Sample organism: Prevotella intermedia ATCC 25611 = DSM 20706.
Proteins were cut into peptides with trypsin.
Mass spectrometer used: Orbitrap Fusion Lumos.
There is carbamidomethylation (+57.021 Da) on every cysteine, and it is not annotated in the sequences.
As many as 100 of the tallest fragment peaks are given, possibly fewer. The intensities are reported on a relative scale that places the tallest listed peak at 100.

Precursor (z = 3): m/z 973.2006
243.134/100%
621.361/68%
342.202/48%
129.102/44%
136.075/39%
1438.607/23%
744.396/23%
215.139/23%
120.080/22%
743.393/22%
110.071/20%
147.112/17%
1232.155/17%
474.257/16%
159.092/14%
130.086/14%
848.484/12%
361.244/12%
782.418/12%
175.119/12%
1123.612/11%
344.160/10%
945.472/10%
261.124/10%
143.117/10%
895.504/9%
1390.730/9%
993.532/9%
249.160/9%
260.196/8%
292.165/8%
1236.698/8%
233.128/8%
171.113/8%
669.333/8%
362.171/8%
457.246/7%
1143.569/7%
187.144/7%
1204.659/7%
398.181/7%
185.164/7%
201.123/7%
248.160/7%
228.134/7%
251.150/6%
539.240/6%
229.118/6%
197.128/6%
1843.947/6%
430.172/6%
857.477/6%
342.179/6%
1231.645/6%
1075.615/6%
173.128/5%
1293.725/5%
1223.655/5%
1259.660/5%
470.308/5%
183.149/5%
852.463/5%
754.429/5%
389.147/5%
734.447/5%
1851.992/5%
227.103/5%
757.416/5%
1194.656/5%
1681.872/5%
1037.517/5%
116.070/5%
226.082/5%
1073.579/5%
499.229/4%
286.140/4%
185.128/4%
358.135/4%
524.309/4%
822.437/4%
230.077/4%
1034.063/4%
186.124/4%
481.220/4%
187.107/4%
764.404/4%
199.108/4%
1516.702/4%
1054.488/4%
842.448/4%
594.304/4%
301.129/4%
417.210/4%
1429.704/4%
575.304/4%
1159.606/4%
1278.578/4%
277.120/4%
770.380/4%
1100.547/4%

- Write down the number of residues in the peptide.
  24 residues in total.

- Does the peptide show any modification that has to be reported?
  Nope.

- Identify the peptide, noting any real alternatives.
  1) IEVLPYHTLGIYKWENLNIPYTLK	secure

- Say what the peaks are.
  110.071 [immonium H], 129.102 [y1-H2O], 130.086 [y1-NH3], 136.075 [immonium Y], 143.117 [int(LG-CO)], 147.112 [y1], 159.092 [immonium W], 171.113 [int(LG)], 201.123 [int(EV-CO)], 215.139 [a2], 228.134 [int(NL)], 229.118 [int(EV)], 233.128 [int(PY-CO)], 243.134 [b2], 260.196 [y2], 261.124 [int(PY)], 292.165 [int(YK)], 301.129 [int(YH)], 342.179 [int(NLN)], 342.202 [b3], 344.160 [int(PYT-H2O)], 361.244 [y3], 362.171 [int(PYT)], 398.181 [int(PYH)], 430.172 [int(WEN)], 499.229 [int(PYHT)], 524.309 [y4], 621.361 [y5], 669.333 [int(PYHTLG)], 734.447 [y6], 848.484 [y7], 852.463 [b7], 857.477 [b14(2+)], 1075.615 [y9], 1123.612 [b10], 1204.659 [y10], 1223.655 [y20-NH3(2+)], 1232.155 [y20(2+)], 1236.698 [b11], 1390.730 [y11], 1681.872 [y13], 1851.992 [y15]

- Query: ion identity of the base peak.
  Peak m/z 243.134 -> b2: the first 2 residues (IE), charge 1+.

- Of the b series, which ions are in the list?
  b2, b3, b7, b10, b11 and b14.